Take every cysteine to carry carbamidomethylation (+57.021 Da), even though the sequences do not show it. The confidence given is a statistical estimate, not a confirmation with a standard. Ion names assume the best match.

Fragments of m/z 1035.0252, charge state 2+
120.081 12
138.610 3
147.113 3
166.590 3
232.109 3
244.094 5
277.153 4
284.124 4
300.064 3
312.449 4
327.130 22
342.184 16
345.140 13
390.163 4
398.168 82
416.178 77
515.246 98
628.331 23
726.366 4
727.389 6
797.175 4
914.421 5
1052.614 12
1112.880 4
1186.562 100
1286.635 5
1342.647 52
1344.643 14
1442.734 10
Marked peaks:
m/z 147.11: y1
m/z 726.37: y6
m/z 1186.56: y10
m/z 1342.65: y12
m/z 244.09: b2
m/z 345.14: b3
m/z 416.18: b4
m/z 515.25: b5
m/z 628.33: b6
m/z 327.13: b3-18
m/z 398.17: b4-18
m/z 390.16: int. PYE
Candidate sequences:
  [Carbamyl]-AETAVLVGVPYEASTEYVK [0.90]
Formula: C93H145N21O32; Theoretical neutral mass: 2068.0365 Da; Precursor mass error: -0.3 ppm; Explained intensity: 81%; Backbone bonds with an ion: 9 of 18; Residues whose order the peaks leave open: A1-E2, G8-V9, P10-A13, S14-V18

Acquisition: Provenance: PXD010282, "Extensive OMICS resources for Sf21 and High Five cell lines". Organisms in this study: Spodoptera frugiperda and Trichoplusia ni. Recorded for this sample: strain: High Five; material: cells; extract: tryptic peptides, high pH reversed-phase prefractionated; method: MaxQuant Andromeda peak list, HCD FTMS. The digest was prepared with trypsin. Multiply charged fragments may be listed at their singly charged m/z, since the data were charge-deconvoluted.